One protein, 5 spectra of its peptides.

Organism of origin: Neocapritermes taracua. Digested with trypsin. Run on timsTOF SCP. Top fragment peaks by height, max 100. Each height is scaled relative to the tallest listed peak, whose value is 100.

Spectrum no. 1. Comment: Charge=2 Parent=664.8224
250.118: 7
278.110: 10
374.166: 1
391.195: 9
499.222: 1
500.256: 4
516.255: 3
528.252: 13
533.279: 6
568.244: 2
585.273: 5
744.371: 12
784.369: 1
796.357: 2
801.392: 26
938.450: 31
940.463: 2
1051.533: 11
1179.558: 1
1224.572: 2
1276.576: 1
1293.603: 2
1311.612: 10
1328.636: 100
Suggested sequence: NYLHGPNPFNR, 99%
Peak assignments: 250.118 -> a(2), 278.110 -> b(2), 374.166 -> b(3)-NH3, 391.195 -> b(3), 500.256 -> a(4), 516.255 -> y(4)-NH3, 528.252 -> b(4), 533.279 -> y(4), 568.244 -> b(5)-NH3, 585.273 -> b(5), 744.371 -> y(6), 784.369 -> y(7)-NH3, 801.392 -> y(7), 938.450 -> y(8), 1051.533 -> y(9), 1328.636 -> parent

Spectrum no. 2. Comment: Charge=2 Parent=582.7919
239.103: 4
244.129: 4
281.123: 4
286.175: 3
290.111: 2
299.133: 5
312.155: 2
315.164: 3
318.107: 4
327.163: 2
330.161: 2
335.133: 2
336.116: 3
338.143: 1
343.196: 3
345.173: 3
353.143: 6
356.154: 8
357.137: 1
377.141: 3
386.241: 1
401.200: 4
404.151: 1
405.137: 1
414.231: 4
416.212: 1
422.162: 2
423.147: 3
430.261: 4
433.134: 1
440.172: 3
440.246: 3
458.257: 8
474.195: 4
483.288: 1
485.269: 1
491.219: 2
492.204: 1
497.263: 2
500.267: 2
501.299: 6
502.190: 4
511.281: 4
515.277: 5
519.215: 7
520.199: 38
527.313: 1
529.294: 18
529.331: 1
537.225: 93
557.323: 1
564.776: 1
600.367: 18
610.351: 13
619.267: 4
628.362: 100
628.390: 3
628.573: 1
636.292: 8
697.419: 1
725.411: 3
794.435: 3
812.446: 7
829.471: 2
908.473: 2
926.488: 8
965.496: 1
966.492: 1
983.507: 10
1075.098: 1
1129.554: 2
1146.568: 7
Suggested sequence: KDTIAVPSNGY, 99%
Peak assignments: 239.103 -> y(2), 244.129 -> b(2), 281.123 -> int PSN-H2O, 286.175 -> int TIA, 299.133 -> int PSN, 312.155 -> int DTI-H2O, 327.163 -> b(3)-H2O, 330.161 -> int DTI, 335.133 -> y(3)-H2O, 336.116 -> y(3)-NH3, 345.173 -> b(3), 353.143 -> y(3), 356.154 -> int PSNG, 401.200 -> int DTIA, 422.162 -> y(4)-H2O, 423.147 -> y(4)-NH3, 430.261 -> a(4), 440.172 -> y(4), 440.246 -> b(4)-H2O, 458.257 -> b(4), 501.299 -> a(5), 511.281 -> b(5)-H2O, 519.215 -> y(5)-H2O, 520.199 -> y(5)-NH3, 529.294 -> b(5), 537.225 -> y(5), 600.367 -> a(6), 610.351 -> b(6)-H2O, 619.267 -> y(6)-NH3, 628.362 -> b(6), 636.292 -> y(6), 697.419 -> a(7), 725.411 -> b(7), 794.435 -> b(8)-H2O, 812.446 -> b(8), 908.473 -> b(9)-H2O, 926.488 -> b(9), 965.496 -> b(10)-H2O, 966.492 -> b(10)-H2O isotope, 983.507 -> b(10)

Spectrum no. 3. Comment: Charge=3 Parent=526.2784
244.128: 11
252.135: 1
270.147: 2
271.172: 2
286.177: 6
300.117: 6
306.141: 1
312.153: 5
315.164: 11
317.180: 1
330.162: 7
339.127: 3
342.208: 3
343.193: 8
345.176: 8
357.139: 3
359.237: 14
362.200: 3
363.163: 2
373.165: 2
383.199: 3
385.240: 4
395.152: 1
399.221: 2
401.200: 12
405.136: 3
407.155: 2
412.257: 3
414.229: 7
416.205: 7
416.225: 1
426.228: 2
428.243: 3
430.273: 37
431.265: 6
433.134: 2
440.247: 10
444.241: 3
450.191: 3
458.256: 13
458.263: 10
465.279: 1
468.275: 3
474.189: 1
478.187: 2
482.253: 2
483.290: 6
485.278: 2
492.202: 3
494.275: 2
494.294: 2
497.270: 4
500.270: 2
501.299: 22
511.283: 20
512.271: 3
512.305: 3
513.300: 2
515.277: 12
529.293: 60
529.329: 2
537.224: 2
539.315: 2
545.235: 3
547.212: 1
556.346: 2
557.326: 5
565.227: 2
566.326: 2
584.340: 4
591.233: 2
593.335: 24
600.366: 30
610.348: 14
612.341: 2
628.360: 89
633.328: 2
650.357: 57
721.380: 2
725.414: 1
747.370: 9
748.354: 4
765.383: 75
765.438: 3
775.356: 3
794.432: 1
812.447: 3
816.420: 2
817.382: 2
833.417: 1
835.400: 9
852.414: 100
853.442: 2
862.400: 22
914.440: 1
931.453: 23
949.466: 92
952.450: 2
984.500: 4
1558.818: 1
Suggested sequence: KDTIAVPSN(deam)GYAAIR, 99%
Peak assignments: 244.128 -> b(2), 271.172 -> y(2)-NH3, 300.117 -> int PSN(deam), 306.141 -> int YAA, 312.153 -> int DTI-H2O, 317.180 -> a(3), 330.162 -> int DTI, 342.208 -> y(3)-NH3, 345.176 -> b(3), 357.139 -> int PSN(deam)G, 359.237 -> y(3), 363.163 -> int GYAA, 383.199 -> y(7)++, 385.240 -> int TIAV, 401.200 -> int DTIA, 407.155 -> int N(deam)GYA, 430.273 -> y(4), 440.247 -> b(4)-H2O, 458.263 -> b(4), 501.299 -> a(5), 511.283 -> b(5)-H2O, 512.271 -> b(5)-NH3, 529.293 -> b(5), 591.233 -> int PSN(deam)GYA, 593.335 -> y(5), 600.366 -> a(6), 610.348 -> b(6)-H2O, 628.360 -> b(6), 633.328 -> y(6)-NH3, 650.357 -> y(6), 725.414 -> b(7), 748.354 -> y(7)-NH3, 765.383 -> y(7), 794.432 -> b(8)-H2O, 812.447 -> b(8), 852.414 -> y(8), 931.453 -> y(9)-H2O, 949.466 -> y(9), 984.500 -> b(10)

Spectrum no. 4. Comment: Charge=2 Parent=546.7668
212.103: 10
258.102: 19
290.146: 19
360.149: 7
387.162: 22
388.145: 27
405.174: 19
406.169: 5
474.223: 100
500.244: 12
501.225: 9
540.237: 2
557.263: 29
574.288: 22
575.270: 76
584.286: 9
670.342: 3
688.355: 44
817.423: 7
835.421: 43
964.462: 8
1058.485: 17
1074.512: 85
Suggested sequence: QEFLTPSN(deam)R, 95%
Peak assignments: 258.102 -> b(2), 290.146 -> y(2), 360.149 -> y(3)-NH3, 387.162 -> b(3)-H2O, 388.145 -> b(3)-NH3, 405.174 -> b(3), 474.223 -> y(4), 500.244 -> b(4)-H2O, 501.225 -> b(4)-NH3, 557.263 -> y(5)-H2O, 575.270 -> y(5), 670.342 -> y(6)-H2O, 688.355 -> y(6), 817.423 -> y(7)-H2O, 835.421 -> y(7), 964.462 -> y(8)

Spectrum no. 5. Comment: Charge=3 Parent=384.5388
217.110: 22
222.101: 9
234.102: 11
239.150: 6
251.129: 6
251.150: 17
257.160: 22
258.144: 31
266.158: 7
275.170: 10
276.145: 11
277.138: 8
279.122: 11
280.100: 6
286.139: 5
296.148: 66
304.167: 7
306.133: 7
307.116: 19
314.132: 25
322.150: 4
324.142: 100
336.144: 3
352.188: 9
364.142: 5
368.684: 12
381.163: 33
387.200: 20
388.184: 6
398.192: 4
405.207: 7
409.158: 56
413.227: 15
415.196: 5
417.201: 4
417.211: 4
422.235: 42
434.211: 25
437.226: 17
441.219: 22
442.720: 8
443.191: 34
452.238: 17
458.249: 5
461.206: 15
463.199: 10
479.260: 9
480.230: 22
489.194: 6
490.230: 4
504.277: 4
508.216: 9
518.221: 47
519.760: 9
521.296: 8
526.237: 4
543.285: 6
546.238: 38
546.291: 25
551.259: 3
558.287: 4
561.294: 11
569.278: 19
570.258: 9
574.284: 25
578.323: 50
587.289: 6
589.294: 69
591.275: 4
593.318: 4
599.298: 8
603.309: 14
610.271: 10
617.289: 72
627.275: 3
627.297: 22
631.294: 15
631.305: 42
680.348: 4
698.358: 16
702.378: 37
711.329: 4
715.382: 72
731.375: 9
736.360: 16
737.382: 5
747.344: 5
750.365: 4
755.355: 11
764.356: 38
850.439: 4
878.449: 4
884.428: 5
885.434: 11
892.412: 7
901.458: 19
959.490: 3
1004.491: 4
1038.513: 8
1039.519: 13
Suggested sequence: IHWHGVFQK, 99%
Peak assignments: 251.150 -> b(2), 257.160 -> y(2)-H2O, 258.144 -> y(2)-NH3, 275.170 -> y(2), 381.163 -> int WHG, 405.207 -> y(3)-NH3, 422.235 -> y(3), 437.226 -> b(3), 441.219 -> int HGVF, 442.720 -> y(7)-NH3++, 480.230 -> int WHGV, 504.277 -> y(4)-NH3, 518.221 -> int HWHG, 519.760 -> y(8)++, 521.296 -> y(4), 546.291 -> a(4), 561.294 -> y(5)-NH3, 574.284 -> b(4), 578.323 -> y(5), 603.309 -> a(5), 631.305 -> b(5), 698.358 -> y(6)-NH3, 715.382 -> y(6), 884.428 -> y(7)-NH3, 901.458 -> y(7), 1038.513 -> y(8)

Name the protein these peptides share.
Laccase BP76 (A0A0S3AND7).

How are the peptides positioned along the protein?
QEFLTPSNR (37-45), IHWHGVFQK (137-145), NYLHGPNPFNR (440-450), KDTIAVPSNGY (587-597), KDTIAVPSNGYAAIR (587-601).

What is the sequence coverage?
Of 657 residues, they cover 44 (7%).